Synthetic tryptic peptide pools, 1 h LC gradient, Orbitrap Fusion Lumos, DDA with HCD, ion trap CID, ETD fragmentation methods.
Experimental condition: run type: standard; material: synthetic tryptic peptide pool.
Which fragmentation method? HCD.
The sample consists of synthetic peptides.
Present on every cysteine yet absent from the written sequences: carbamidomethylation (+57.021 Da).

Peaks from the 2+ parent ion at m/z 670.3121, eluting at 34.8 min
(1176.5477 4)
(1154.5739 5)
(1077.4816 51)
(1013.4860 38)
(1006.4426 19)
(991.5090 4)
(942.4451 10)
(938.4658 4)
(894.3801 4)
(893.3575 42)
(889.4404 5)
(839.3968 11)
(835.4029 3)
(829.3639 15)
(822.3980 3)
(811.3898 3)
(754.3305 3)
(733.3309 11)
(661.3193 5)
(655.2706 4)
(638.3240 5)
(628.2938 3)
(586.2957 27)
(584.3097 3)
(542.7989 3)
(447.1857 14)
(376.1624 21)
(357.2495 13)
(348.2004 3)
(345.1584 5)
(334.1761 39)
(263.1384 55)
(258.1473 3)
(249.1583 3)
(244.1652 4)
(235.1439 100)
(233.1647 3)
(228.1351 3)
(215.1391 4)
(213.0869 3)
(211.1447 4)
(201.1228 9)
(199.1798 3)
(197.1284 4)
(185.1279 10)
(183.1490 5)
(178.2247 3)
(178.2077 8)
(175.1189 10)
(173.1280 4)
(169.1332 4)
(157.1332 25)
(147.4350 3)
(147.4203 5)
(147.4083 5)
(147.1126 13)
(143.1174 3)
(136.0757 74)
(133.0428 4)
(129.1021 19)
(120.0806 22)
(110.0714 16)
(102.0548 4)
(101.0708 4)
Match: YVAICM(+15.99)PLHYG
Conf.: 0.99
Modified residues: oxidation on M6; Molecular formula: C61H90N14O16S2; Calculated mass: 1338.6101 Da; Precursor mass error: -0.3 ppm; Intensity explained: 73%; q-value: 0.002; Precursor neutral mass: 1338.610 Da; Specificity: one end was not made by the enzyme; Residues the ladder does not order: P7-L8, H9-G11
Interpreted peaks: y3 +HYG = 376.1624, y5 +PL = 586.2957, y6 +M(+15.99) = 733.3309, y7 +C = 893.3575, y7(2+) = 447.1857, y8 +I = 1006.4426, y9 +A = 1077.4816, y10 +V = 1176.5477, b2 +YV = 263.1384, b3 +A = 334.1761, b6 +ICM(+15.99) = 754.3305, y7-CH4SO = 829.3639, y8-CH4SO = 942.4451, y9-CH4SO = 1013.4860, a2 = 235.1439, int. AI-CO = 157.1332, int. PL-CO = 183.1490, int. AI = 185.1279, int. PL = 211.1447, int. AIC = 345.1584, int. PLH = 348.2004, Imm-H = 110.0714, Imm-C(cam) = 133.0428, Imm-Y = 136.0757